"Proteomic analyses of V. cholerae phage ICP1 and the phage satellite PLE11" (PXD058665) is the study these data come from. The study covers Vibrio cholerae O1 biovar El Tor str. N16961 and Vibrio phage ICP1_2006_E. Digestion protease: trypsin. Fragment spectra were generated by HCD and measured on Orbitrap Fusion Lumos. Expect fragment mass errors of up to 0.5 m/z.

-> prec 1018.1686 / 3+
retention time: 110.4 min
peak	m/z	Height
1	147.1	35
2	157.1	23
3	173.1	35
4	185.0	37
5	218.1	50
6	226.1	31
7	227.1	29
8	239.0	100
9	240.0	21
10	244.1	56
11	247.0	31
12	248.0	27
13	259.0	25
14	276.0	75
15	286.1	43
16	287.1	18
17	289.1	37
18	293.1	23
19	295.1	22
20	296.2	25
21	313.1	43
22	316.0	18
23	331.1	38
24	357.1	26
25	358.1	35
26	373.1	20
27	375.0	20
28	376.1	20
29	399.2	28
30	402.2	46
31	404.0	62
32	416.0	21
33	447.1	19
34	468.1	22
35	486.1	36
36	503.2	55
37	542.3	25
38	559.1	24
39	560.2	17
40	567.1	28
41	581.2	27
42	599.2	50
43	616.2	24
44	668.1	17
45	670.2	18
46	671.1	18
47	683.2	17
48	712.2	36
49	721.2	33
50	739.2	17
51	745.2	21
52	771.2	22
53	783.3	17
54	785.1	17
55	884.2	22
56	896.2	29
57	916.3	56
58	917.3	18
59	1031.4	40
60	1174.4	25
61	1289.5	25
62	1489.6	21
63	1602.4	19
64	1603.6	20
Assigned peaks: -
Proposed sequence: not identified